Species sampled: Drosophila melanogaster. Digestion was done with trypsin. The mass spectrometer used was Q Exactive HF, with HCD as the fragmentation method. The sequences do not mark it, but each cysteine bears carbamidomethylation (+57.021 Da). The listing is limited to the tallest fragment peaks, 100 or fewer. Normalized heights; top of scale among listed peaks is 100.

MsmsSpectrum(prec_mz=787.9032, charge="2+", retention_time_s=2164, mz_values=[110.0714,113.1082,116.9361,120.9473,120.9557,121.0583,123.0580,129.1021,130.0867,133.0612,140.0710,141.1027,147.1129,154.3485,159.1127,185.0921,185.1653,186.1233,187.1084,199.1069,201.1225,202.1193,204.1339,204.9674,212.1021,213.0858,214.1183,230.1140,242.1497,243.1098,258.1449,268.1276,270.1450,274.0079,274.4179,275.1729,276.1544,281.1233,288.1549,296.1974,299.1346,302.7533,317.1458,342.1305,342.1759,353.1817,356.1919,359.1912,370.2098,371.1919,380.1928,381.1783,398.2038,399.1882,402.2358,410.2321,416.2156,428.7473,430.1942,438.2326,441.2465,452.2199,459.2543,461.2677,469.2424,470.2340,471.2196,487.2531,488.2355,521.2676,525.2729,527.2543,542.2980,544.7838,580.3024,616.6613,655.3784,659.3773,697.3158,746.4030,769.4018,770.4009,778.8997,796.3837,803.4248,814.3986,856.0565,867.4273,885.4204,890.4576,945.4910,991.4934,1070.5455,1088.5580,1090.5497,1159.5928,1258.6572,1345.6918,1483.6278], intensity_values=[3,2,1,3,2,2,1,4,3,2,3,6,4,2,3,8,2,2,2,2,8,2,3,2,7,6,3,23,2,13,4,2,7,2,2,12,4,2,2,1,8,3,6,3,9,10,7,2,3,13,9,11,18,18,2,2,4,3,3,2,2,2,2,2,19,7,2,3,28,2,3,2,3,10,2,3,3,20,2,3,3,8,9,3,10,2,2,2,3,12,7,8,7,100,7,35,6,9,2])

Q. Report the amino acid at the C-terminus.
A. Lysine, K.

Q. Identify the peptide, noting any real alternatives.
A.
* QTSVAPTSGSPTSVAGK | 0.99

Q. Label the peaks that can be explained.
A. y1-H2O+ = 129.1021, y1-NH3+ = 130.0867, y1+ = 147.1129, int. SP = 185.0921, y2-H2O+ = 186.1233, y2-NH3+ = 187.1084, int. PT = 199.1069, a2+ = 202.1193, y2+ = 204.1339, b2-H2O+ = 212.1021, b2-NH3+ = 213.0858, b2+ = 230.1140, y3-NH3+ = 258.1449, int. APT = 270.1450, y3+ = 275.1729, int. TSV = 288.1549, b3-H2O+ = 299.1346, b3+ = 317.1458, int. TSVA = 359.1912, b4-H2O+ = 398.2038, b4-NH3+ = 399.1882, b4+ = 416.2156, int. PTSGS = 430.1942, a5+ = 459.2543, y5+ = 461.2677, b5-H2O+ = 469.2424, b5+ = 487.2531, y12++ = 544.7838, y13++ = 580.3024, y7+ = 659.3773, y8+ = 746.4030, precursor-H2O++ = 778.8997, y9+ = 803.4248, y10+ = 890.4576, y11+ = 991.4934, y12-H2O+ = 1070.5455, y12+ = 1088.5580, y13+ = 1159.5928, y14+ = 1258.6572, y15+ = 1345.6918

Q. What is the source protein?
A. Uncharacterized protein, isoform T (10737, B7YZL3), residues 64 to 80; the same sequence is also encoded elsewhere (other genes: 2).

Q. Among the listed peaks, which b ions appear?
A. b2, b3, b4 and b5.

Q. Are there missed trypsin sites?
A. There are none.